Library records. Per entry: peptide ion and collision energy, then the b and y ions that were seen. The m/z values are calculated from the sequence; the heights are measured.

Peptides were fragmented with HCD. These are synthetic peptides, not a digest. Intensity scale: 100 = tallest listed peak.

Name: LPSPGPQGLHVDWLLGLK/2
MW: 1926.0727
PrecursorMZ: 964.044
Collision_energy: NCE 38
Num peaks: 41
147.113 63 y1+
211.144 38 b2+
260.197 31 y2+
298.176 24 b3+
317.218 100 y3+
395.229 4 b4+
430.302 76 y4+
452.250 6 b5+
492.767 11 b10++
540.814 2 y9++
542.301 5 b11++
543.386 25 y5+
599.814 50 b12++
625.866 5 y11++
677.362 4 b7+
689.896 2 y12++
692.854 14 b13++
729.466 43 y6+
734.383 7 b8+
738.422 30 y13++
749.396 4 b14++
766.933 23 y14++
815.459 68 y15++
844.493 29 y7+
847.467 10 b9+
858.975 6 y16++
907.502 6 y17++
943.561 22 y8+
984.526 9 b10+
1080.620 46 y9+
1083.595 5 b11+
1193.704 10 y10+
1198.621 9 b12+
1250.726 24 y11+
1384.701 6 b13+
1475.837 8 y13+
1497.785 4 b14+
1532.858 9 y14+
1610.869 2 b15+
1629.911 7 y15+
1716.943 4 y16+

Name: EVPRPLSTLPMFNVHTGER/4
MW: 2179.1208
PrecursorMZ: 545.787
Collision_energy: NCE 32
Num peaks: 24
175.119 17 y1+
229.118 11 b2+
300.148 11 y5++
304.162 4 y2+
361.183 12 y3+
396.526 32 y10+++
406.704 9 y7++
462.231 29 y4+
480.238 30 y8++
482.272 3 b4+
497.290 6 b9++
545.759 30 y9++
594.285 100 y10++
599.290 52 y5+
650.827 5 y11++
651.344 38 y17+++
698.358 22 y6+
812.401 31 y7+
880.489 18 b8+
910.480 7 b16++
959.469 37 y8+
993.573 10 b9+
1090.510 10 y9+
1187.563 10 y10+

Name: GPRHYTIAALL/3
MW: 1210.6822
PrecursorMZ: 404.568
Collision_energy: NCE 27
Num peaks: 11
132.102 76 y1+
245.186 16 y2+
356.680 23 b6++
413.222 39 b7++
448.242 5 b4+
448.741 100 b8++
484.259 81 b9++
540.801 6 b10++
712.353 10 b6+
896.474 10 b8+
967.511 29 b9+

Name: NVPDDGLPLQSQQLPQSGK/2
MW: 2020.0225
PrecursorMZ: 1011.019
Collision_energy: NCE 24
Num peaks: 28
147.113 1 y1+
204.134 2 y2+
214.119 4 b2+
291.166 3 y3+
419.225 1 y4+
516.278 30 y5+
598.247 1 b6+
629.362 4 y6+
655.857 6 y12++
711.331 15 b7+
757.420 2 y7+
885.479 2 y8+
904.463 100 y17++
921.468 1 b9+
953.997 2 y18++
972.511 8 y9+
1049.526 2 b10+
1100.569 4 y10+
1213.654 1 y11+
1264.617 1 b12+
1310.706 45 y12+
1392.675 2 b13+
1423.790 1 y13+
1480.812 3 y14+
1505.759 6 b14+
1595.839 1 y15+
1710.866 1 y16+
1807.918 4 y17+

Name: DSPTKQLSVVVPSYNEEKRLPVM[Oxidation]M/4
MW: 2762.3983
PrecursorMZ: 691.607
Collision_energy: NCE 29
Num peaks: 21
150.058 12 y1+
203.066 3 b2+
297.094 4 y2+
429.222 5 b8++
478.756 5 b9++
493.215 3 y4+
528.290 8 b10++
537.262 16 y13+++
626.351 2 b12++
713.347 2 y11++
756.863 3 y12++
770.404 3 b7+
805.389 100 y13++
854.454 3 y22+++
854.923 23 y14++
857.436 8 b8+
904.458 15 y15++
953.992 7 y16++
956.505 14 b9+
997.508 2 y17++
1055.573 7 b10+

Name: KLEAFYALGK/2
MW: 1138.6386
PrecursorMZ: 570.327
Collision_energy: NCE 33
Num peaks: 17
147.113 36 y1+
204.134 82 y2+
242.186 21 b2+
317.218 40 y3+
371.229 9 b3+
388.255 36 y4+
442.266 9 b4+
551.319 30 y5+
589.334 15 b5+
698.387 23 y6+
752.398 20 b6+
769.424 41 y7+
823.435 38 b7+
898.467 100 y8+
936.519 12 b8+
993.540 6 b9+
1011.551 61 y9+

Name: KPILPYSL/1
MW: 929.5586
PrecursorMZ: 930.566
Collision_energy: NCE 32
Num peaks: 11
219.134 2 y2+
226.155 10 b2+
339.239 28 b3+
382.197 2 y3+
452.323 100 b4+
479.250 30 y4+
549.376 3 b5+
592.334 15 y5+
712.439 6 b6+
799.471 8 b7+
802.471 5 y7+

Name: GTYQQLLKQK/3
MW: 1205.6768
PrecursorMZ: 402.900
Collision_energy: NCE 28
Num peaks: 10
147.113 46 y1+
159.076 17 b2+
275.171 12 y2+
403.266 100 y3+
443.279 14 y7++
516.350 15 y4+
524.811 53 y8++
629.434 12 y5+
757.493 18 y6+
885.552 4 y7+